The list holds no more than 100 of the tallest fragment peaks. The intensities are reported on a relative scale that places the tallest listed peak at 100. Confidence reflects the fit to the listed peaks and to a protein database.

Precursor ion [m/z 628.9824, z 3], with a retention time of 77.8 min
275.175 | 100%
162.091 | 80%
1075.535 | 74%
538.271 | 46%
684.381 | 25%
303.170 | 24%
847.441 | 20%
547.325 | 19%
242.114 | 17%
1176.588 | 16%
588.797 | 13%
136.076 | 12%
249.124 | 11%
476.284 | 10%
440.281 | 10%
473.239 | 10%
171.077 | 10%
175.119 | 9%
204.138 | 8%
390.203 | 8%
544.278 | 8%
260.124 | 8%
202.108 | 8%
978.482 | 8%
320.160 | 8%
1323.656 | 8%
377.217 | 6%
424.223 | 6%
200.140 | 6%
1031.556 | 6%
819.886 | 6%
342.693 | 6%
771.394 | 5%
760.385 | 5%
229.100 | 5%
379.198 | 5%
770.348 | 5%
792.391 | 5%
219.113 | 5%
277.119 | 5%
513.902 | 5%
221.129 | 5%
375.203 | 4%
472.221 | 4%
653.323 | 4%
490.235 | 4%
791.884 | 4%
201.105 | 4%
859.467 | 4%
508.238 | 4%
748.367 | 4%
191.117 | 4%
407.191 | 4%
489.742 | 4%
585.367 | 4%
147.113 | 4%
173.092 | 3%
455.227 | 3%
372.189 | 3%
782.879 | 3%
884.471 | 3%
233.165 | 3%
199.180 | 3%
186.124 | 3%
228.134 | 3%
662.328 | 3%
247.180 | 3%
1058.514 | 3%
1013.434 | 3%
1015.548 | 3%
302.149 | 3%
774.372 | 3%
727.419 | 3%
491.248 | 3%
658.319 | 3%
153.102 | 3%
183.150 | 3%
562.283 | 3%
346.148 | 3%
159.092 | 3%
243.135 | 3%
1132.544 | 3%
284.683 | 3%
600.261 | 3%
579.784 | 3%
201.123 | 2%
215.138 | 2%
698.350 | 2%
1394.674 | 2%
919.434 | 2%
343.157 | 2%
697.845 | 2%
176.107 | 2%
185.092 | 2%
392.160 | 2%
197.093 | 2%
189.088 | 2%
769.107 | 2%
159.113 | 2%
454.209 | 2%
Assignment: (+26)-IYSTAFTPMYHAVTTR
Conf.: 85%
Modified residues: an acetaldehyde adduct on the N-terminus
Monoisotopic mass: 1883.9240 Da
Precursor mass error: +0.7 ppm
Intensity explained: 69%
Cleavages seen: 13 of 15
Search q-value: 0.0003
From protein: Glutathione reductase, mitochondrial (Gsr, P47791)
Species: Mus musculus
Observed mass: 1883.925 Da
Order not fixed by the main ion series: I1-Y2
Fragment annotation:
175.119 → y1
377.217 → y3
476.284 → y4
547.325 → y5
684.381 → y6
342.693 → y6++
847.441 → y7
424.223 → y7++
978.482 → y8
489.742 → y8++
1075.535 → y9
538.271 → y9++
1176.588 → y10
588.797 → y10++
1323.656 → y11
662.328 → y11++
1394.674 → y12
697.845 → y12++
748.367 → y13++
791.884 → y14++
303.170 → b2
390.203 → b3
491.248 → b4
562.283 → b5
1058.514 → y9-NH3
579.784 → y10-H2O++
653.323 → y11-H2O++
782.879 → y14-H2O++
372.189 → b3-H2O
473.239 → b4-H2O
544.278 → b5-H2O
792.391 → b7-H2O
275.175 → a2
171.077 → int ST-H2O
173.092 → int TA
189.088 → int ST
191.117 → int AF-CO
201.105 → int PM-CO
201.123 → int VT
219.113 → int AF
221.129 → int FT-CO
229.100 → int PM
242.114 → int STA-H2O
249.124 → int FT
260.124 → int STA
302.149 → int TAF-H2O
320.160 → int TAF
392.160 → int PMY
407.191 → int STAF
600.261 → int PMYHA
136.076 → immonium Y
698.350 → y12++ isotope

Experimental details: The material is from Mus musculus. Recorded for this sample: strain: C57BL/6; material: jejunum enterocytes. The digest was prepared with trypsin. Dissociation method: HCD.